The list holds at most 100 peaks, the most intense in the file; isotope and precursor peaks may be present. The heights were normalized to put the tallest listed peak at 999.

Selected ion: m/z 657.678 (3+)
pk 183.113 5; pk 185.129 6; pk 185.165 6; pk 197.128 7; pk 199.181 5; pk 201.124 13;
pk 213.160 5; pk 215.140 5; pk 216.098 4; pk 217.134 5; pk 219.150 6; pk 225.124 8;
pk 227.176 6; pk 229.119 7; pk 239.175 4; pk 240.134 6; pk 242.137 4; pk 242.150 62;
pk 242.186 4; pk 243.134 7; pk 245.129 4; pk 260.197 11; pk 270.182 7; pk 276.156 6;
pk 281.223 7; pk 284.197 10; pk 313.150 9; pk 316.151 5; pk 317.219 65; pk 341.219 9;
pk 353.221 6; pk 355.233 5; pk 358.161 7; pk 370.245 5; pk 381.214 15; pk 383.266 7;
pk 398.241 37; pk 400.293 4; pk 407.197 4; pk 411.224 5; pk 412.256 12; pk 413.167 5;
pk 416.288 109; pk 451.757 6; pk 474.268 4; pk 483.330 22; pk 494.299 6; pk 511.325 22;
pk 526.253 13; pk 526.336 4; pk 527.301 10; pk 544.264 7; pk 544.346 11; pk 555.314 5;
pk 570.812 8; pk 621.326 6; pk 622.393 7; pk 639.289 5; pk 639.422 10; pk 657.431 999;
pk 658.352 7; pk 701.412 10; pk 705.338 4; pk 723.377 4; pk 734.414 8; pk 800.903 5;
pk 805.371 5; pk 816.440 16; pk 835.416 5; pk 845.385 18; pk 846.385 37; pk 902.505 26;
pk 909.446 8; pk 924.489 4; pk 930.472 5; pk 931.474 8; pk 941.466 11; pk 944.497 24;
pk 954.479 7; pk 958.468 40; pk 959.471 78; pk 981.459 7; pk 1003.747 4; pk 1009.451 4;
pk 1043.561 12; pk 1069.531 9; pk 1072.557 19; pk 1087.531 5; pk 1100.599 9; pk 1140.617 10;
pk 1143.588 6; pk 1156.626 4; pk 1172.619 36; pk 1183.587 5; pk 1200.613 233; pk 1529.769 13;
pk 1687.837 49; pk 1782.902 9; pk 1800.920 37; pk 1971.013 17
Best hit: EVLSDLSSPVQDWNLLR (confidence 0.90)
Formula: C87H139N23O29
Monoisotopic mass: 1970.0109 Da
Share of listed intensity explained: 6%
Bonds covered: 7 of 16
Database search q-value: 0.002
Organism: Saccharomyces cerevisiae
Neutral mass: 1970.012 Da
Assignments: 944.497 [y7], 1971.013 [p], 816.440 [y6], 201.124 [a2], 526.253 [b5-18], 1043.561 [y8], 701.412 [y5], 1140.617 [y9], 570.812 [y9^2], 544.264 [b5], 229.119 [b2], 411.224 [b4-18]

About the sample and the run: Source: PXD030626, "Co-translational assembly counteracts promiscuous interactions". Organism of origin: Saccharomyces cerevisiae. The sample: material: affinity pull-down eluate. Cleaved with trypsin. Instrument of acquisition: Orbitrap Fusion Lumos. Multiply charged fragments may be listed at their singly charged m/z, since the data were charge-deconvoluted.